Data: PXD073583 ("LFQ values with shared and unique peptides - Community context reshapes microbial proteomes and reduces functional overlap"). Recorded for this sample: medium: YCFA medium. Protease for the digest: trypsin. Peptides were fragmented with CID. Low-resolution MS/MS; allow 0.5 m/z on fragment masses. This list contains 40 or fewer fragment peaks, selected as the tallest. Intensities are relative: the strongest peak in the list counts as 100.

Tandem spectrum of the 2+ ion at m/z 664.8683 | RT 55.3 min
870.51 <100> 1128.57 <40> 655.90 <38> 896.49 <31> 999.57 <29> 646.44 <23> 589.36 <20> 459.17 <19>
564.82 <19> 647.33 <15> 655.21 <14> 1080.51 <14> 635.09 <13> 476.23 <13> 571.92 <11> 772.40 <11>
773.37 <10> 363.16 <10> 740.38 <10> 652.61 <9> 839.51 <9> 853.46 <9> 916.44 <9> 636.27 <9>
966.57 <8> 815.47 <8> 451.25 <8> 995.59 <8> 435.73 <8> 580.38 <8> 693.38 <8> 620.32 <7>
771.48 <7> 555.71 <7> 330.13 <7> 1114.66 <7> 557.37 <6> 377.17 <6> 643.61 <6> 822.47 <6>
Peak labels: 330.13 b3, 363.16 y3, 435.73 y8²⁺, 459.17 b4, 476.23 y4, 555.71 y10-H2O²⁺, 564.82 y10²⁺, 589.36 y5, 655.90 precursor-H2O²⁺, 740.38 b7, 853.46 b8, 870.51 y8, 966.57 b9, 999.57 y9, 1128.57 y10
Possible sequences:
1. SLEEPAILITDK 99%
Modifications: none | Formula: C59H101N13O21 | Calculated mass: 1327.7235 Da | Bonds covered: 6 of 11 | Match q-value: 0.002 | Protein's organism: Butyrivibrio fibrisolvens | Observed mass: 1327.722 Da | Order not shown by the fragments: S1-L2, P5-I7, T10-K12